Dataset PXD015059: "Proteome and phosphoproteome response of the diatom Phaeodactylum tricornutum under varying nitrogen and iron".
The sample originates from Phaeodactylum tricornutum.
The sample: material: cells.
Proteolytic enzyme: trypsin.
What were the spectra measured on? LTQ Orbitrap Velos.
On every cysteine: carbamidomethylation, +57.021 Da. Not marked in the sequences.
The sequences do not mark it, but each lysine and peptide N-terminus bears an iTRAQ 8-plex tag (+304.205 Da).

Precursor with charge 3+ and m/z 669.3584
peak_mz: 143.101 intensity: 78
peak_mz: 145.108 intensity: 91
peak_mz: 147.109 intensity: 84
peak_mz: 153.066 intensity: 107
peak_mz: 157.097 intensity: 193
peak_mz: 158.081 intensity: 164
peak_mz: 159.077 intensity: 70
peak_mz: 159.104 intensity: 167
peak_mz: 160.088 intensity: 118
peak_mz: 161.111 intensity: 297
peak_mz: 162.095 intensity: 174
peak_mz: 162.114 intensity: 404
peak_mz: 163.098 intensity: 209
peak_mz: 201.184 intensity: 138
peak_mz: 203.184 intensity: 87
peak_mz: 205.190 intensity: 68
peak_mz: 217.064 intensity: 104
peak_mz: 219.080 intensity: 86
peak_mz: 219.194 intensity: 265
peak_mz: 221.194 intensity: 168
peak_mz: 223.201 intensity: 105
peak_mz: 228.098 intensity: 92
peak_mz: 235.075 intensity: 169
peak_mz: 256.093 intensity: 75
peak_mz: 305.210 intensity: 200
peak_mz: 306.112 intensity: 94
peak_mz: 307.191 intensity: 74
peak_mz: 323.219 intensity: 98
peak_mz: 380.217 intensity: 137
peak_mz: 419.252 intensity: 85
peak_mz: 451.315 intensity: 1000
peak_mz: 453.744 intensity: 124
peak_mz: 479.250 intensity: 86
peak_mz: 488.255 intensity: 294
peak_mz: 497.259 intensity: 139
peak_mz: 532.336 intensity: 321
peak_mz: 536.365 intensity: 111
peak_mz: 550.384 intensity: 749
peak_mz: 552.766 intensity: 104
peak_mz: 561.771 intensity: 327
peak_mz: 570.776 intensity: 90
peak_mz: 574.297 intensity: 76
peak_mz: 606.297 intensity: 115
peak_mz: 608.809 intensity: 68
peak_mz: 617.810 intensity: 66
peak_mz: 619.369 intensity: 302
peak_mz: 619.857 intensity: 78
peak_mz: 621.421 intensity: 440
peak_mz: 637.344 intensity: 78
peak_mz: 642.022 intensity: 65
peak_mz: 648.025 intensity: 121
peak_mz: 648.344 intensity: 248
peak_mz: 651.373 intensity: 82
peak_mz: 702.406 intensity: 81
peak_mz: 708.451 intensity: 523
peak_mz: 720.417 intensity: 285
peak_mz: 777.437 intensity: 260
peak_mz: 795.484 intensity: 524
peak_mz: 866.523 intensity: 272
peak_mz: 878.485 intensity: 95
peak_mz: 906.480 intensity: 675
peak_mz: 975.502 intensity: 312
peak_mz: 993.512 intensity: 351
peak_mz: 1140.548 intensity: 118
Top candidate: GGLSTGESM[Oxidation]ASSAVK
Match probability: 0.99
Modifications: oxidation on M9
Elemental formula: C69[13C]14H144N22[15N]2O30S
Monoisotopic mass: 2005.0611 Da
Bond coverage: 13 of 14
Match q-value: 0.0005
Protein match: Pyruvate kinase (PK4, Q2TSW7)
Species: Phaeodactylum tricornutum
Neutral mass: 2005.053 Da
Peak assignments:
m/z 159.08: internal TG
m/z 217.06: internal SM[Oxidation]-H2O
m/z 219.08: internal M[Oxidation]A
m/z 235.08: internal SM[Oxidation]
m/z 305.21: whole tag
m/z 306.11: internal SM[Oxidation]A
m/z 419.25: b2
m/z 451.32: y1
m/z 532.34: b3
m/z 550.38: y2
m/z 619.37: b4
m/z 621.42: y3
m/z 648.03: parent-CH4SO+++
m/z 702.41: b5-H2O
m/z 708.45: y4
m/z 720.42: b5
m/z 777.44: b6
m/z 795.48: y5
m/z 866.52: y6
m/z 878.49: a7
m/z 906.48: b7
m/z 975.50: b8-H2O
m/z 993.51: b8
m/z 1140.55: b9